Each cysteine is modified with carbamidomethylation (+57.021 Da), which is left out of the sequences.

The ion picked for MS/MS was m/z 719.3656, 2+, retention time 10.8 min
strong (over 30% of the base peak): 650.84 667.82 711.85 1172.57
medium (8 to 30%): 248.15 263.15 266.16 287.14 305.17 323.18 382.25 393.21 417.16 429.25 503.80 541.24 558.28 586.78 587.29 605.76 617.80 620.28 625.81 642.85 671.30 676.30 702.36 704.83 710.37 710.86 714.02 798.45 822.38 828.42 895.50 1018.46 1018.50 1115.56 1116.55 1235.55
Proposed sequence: HKGPPVFNEQER
Reliability: highly likely
PTMs: none
Formula: C63H96N20O19
Calculated monoisotopic mass: 1436.7161 Da
Error: +0.4 ppm
Matched intensity: 54%
Bond coverage: 5 of 11
Residues whose order the peaks leave open: P5-V6, F7-R12
Marked peaks: 822.38: y6, 1018.50: y8, 1115.56: y9, 558.28: y9++, 1172.57: y10, 586.78: y10++, 650.84: y11++, 266.16: b2, 323.18: b3, 287.14: y2-NH3, 248.15: b2-H2O, 305.17: b3-H2O, 1116.55: b10-H2O, 710.37: prec-H2O++, 710.86: prec-NH3++

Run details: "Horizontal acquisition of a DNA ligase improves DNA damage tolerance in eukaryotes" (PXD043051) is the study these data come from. Origin (species): Adineta vaga. Sample conditions: material: whole animal soluble protein extract. The proteins underwent trypsin digestion. Measurements were performed with timsTOF Pro as the instrument.